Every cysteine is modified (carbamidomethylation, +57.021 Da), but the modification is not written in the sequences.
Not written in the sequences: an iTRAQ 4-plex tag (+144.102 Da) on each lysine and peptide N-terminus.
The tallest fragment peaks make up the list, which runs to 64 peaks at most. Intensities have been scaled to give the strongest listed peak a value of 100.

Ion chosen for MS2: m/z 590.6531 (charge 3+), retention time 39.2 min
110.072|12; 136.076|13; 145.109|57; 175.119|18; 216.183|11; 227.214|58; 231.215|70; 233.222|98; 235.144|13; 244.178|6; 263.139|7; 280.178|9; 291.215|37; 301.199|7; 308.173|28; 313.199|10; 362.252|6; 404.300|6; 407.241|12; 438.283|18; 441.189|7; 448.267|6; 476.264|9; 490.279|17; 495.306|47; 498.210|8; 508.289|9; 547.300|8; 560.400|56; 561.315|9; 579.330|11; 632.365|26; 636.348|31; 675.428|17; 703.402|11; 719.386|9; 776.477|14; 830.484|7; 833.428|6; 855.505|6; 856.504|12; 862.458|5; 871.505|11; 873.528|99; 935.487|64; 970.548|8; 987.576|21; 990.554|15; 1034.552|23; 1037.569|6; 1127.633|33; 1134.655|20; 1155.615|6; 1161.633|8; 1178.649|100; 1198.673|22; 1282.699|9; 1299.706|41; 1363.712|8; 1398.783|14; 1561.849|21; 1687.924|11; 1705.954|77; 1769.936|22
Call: YVTAGM[Oxidation]NPTDLKR, 99%
Modified residues: oxidation on M6
Monoisotopic mass: 1768.9385 Da
Mass error: -0.6 ppm
Intensity explained: 41%
Cleavages seen: 11 of 12
Source protein: Chaperonin GroEL (groEL, Q5F541)
Position in protein: 106-118
Residues the ladder does not order: L11-K12
Peak assignments:
110.072|12 <?>; 136.076|13 <imm. Y>; 145.109|57 <whole tag>; 175.119|18 <y1>; 216.183|11 <?>; 227.214|58 <?>; 231.215|70 <?>; 233.222|98 <?>; 235.144|13 <?>; 244.178|6 <?>; 263.139|7 <?>; 280.178|9 <a1>; 291.215|37 <?>; 301.199|7 <?>; 308.173|28 <b1>; 313.199|10 <?>; 362.252|6 <?>; 404.300|6 <?>; 407.241|12 <b2>; 438.283|18 <?>; 441.189|7 <?>; 448.267|6 <?>; 476.264|9 <?>; 490.279|17 <b3-H2O>; 495.306|47 <?>; 498.210|8 <?>; 508.289|9 <b3>; 547.300|8 <?>; 560.400|56 <y3>; 561.315|9 <b4-H2O>; 579.330|11 <b4>; 632.365|26 <?>; 636.348|31 <b5>; 675.428|17 <y4>; 703.402|11 <?>; 719.386|9 <b6-CH4SO>; 776.477|14 <y5>; 830.484|7 <?>; 833.428|6 <b7-CH4SO>; 855.505|6 <?>; 856.504|12 <y6-NH3>; 862.458|5 <?>; 871.505|11 <?>; 873.528|99 <y6>; 935.487|64 <?>; 970.548|8 <y7-NH3>; 987.576|21 <y7>; 990.554|15 <?>; 1034.552|23 <?>; 1037.569|6 <?>; 1127.633|33 <y9-CH4SO>; 1134.655|20 <?>; 1155.615|6 <?>; 1161.633|8 <?>; 1178.649|100 <?>; 1198.673|22 <y10-CH4SO>; 1282.699|9 <?>; 1299.706|41 <y11-CH4SO>; 1363.712|8 <y11>; 1398.783|14 <y12-CH4SO>; 1561.849|21 <?>; 1687.924|11 <?>; 1705.954|77 <?>; 1769.936|22 <precursor>

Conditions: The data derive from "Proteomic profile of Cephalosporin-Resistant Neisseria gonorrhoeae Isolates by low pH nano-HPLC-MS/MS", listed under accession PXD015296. Organism of origin: Neisseria gonorrhoeae. Recorded for this sample: material: cells; medium: GC agar; time: 20 h growth; extract: whole-cell lysate, tryptic peptides; itraq channels: reference strain ATCC 49226 (114) and three cephalosporin-resistant clinical isolates (115, 116, 117). Proteolysis: trypsin. Data were collected on Q Exactive.